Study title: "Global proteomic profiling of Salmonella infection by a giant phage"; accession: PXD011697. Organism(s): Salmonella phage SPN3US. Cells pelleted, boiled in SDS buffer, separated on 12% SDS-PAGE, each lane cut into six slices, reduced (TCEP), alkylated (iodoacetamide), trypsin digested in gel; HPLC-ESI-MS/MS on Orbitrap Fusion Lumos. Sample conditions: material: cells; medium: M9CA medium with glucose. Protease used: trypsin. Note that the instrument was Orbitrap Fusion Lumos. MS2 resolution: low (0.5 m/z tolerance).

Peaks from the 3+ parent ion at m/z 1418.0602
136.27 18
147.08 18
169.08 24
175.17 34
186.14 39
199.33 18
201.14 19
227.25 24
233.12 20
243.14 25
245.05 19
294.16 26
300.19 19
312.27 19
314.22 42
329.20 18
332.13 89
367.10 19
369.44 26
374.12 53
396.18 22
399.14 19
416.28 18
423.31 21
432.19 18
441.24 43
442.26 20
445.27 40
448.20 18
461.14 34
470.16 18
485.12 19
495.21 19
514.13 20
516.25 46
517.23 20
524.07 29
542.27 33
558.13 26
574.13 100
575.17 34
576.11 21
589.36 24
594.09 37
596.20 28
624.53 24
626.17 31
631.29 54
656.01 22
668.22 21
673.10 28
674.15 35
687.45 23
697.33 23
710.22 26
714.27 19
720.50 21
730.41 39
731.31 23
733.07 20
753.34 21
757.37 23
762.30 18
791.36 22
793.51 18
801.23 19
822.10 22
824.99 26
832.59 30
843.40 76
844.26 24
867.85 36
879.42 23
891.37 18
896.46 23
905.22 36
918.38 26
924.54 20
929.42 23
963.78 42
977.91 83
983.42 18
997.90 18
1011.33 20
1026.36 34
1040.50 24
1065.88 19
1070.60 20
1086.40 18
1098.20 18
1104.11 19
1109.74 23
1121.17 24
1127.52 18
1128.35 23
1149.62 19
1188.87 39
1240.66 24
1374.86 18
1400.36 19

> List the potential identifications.
ISEETHHALTELSTNAGYPITETLSGSGDLGQVLVDAIK[+57.0215]K (good); ISEETHHALTELSTNAGYPITETLSGSGDLGQVLVDAIKK[+57.0215] (speculative)
The site of the modification is ambiguous.

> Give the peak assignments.
147.08 = y1 | 201.14 = b2 | 314.22 = y2-H2O | 332.13 = y2 | 445.27 = y3 | 516.25 = y4 | 517.23 = y4 isotope | 631.29 = y5 | 730.41 = y6 | 731.31 = y6 isotope | 832.59 = b15++ or b23+++ | 843.40 = y7 | 844.26 = y7 isotope | 867.85 = b16++ | 896.46 = b17++ | 905.22 = b8 | 924.54 = y8-H2O | 977.91 = b18++ | 1026.36 = b19++ | 1070.60 = y9 | 1127.52 = y10 | 1149.62 = y22++ | 1240.66 = y11

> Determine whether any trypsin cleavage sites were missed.
It has none.

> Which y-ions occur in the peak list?
y1, y2, y3, y4, y5, y6, y7, y9, y10, y11 and y22.

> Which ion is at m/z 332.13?
The annotation at m/z 332.13 is y2, which stands for the last 2 residues (KK), charge 1+.

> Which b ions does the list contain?
b2, b8, b16, b17, b18 and b19.